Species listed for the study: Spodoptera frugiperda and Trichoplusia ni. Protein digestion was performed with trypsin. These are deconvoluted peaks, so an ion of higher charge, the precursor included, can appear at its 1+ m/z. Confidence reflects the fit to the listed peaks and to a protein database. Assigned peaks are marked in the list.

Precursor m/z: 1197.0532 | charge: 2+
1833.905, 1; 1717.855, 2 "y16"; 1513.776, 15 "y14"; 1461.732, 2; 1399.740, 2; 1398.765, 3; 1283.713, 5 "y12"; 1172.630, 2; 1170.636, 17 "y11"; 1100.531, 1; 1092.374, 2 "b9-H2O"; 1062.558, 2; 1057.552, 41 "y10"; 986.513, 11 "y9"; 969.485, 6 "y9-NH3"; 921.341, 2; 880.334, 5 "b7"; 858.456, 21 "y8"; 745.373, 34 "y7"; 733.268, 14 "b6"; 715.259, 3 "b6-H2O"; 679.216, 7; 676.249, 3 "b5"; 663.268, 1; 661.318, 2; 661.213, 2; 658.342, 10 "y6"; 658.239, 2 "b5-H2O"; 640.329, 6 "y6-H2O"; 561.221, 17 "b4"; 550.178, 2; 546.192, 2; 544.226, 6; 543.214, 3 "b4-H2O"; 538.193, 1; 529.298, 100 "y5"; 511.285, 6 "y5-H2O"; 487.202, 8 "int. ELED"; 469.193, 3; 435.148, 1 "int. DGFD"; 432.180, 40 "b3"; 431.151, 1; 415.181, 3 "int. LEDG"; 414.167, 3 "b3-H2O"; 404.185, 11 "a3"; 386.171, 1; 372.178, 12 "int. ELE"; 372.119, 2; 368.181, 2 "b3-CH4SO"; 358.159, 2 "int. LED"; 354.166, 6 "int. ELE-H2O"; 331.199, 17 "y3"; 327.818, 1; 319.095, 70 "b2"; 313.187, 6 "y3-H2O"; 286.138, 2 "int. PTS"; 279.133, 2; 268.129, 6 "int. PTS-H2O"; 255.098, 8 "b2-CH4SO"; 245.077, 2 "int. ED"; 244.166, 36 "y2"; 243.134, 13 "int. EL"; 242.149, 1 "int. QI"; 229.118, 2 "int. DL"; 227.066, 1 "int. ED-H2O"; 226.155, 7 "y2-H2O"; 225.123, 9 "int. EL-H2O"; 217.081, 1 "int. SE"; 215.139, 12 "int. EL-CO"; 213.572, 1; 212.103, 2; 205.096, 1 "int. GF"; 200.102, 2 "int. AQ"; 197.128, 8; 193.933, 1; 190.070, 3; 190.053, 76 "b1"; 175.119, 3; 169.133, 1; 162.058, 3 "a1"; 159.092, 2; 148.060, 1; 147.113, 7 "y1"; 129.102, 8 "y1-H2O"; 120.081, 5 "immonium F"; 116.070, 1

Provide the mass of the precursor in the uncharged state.
2392.092 Da, i.e. (m/z − 1.00728) × 2.

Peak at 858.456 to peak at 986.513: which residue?
The match is glutamine (Q): gap 128.057, residue mass 128.059.

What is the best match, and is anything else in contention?
[Acetyl]-M[Oxidation]ELEDGFDDLLAQISEPTSPK
Conf.: 99%
Runners-up: nothing close

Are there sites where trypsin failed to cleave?
Zero missed sites.

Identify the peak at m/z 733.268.
m/z 733.268 is identified as b6, representing the first 6 residues (MELEDG), charge 1+.

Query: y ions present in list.
y1, y2, y3, y5, y6, y7, y8, y9, y10, y11, y12, y14 and y16.